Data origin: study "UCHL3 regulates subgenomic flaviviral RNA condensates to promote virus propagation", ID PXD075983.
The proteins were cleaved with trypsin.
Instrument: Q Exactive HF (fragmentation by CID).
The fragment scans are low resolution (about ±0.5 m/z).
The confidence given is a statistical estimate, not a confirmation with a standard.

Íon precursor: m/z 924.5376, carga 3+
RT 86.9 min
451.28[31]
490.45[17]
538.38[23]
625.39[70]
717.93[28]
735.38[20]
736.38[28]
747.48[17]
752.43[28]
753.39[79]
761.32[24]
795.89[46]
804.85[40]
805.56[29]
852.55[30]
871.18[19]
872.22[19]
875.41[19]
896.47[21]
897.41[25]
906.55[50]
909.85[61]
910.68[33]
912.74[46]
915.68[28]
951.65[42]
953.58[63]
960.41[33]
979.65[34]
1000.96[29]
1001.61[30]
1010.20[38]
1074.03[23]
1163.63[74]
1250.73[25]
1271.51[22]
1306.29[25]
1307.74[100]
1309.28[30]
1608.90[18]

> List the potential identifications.
[TMTpro]-LEK[TMTpro]PETQSSPITVQSSK[TMTpro] (prob. 99%)

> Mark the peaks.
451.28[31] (y1)
490.45[17] (b3^2+)
538.38[23] (y2)
625.39[70] (y3)
717.93[28] (b7^2+)
735.38[20] (y4-18)
736.38[28] (y4-17)
747.48[17] (?)
752.43[28] (b8-18^2+)
753.39[79] (y4)
761.32[24] (b8^2+)
795.89[46] (?)
804.85[40] (b9^2+)
805.56[29] (?)
852.55[30] (y5)
871.18[19] (?)
872.22[19] (?)
875.41[19] (?)
896.47[21] (?)
897.41[25] (y14^2+)
906.55[50] (?)
909.85[61] (b11^2+)
910.68[33] (?)
912.74[46] (?)
915.68[28] (?)
951.65[42] (a3)
953.58[63] (y6)
960.41[33] (b12^2+)
979.65[34] (b3)
1000.96[29] (?)
1001.61[30] (?)
1010.20[38] (b13^2+)
1074.03[23] (b14^2+)
1163.63[74] (y8)
1250.73[25] (y9)
1271.51[22] (?)
1306.29[25] (?)
1307.74[100] (?)
1309.28[30] (?)
1608.90[18] (b9)

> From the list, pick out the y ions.
y1, y2, y3, y4, y5, y6, y8, y9 and y14.

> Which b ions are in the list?
b3, b7, b8, b9, b11, b12, b13 and b14.